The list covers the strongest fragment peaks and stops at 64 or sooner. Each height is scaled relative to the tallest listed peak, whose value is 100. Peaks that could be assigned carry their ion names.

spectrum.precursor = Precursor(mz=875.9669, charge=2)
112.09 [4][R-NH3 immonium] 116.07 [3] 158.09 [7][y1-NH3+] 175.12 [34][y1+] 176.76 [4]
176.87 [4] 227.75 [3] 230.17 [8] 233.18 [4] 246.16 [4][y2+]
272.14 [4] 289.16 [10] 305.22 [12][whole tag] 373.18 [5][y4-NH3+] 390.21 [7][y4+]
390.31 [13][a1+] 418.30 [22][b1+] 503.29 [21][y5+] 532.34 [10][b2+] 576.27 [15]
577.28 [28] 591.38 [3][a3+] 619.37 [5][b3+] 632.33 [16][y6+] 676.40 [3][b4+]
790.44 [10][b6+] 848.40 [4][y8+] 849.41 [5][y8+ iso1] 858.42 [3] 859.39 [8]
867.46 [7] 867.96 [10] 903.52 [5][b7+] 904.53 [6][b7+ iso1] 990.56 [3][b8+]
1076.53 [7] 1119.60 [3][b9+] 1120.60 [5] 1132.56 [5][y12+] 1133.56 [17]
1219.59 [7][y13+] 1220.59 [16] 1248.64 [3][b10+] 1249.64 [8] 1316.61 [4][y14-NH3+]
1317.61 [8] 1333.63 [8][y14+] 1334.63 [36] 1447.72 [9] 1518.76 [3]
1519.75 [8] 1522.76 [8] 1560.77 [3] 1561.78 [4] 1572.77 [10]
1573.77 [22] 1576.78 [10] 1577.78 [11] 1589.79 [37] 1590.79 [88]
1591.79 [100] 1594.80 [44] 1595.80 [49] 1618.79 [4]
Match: (tmtpro)-LNSGGGLSEELGSAR
Conf.: very strong
Molecular formula: C66[13C]7H124N20[15N]2O27 | Calculated monoisotopic mass: 1749.9182 Da | Error: +0.6 ppm | Bond coverage: 12 of 14 | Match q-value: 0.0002 | Source protein: Histone-lysine N-methyltransferase EHMT2 (EHMT2, Q96KQ7) | Protein positions: 230-244

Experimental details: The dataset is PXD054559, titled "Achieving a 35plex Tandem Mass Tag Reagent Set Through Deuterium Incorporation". Source species: Homo sapiens. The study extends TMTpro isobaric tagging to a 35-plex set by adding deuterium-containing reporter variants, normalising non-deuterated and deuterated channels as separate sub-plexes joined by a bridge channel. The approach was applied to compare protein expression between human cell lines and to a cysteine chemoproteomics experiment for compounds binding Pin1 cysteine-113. Proteins were subjected to digestion with trypsin. Ions fragmented via HCD.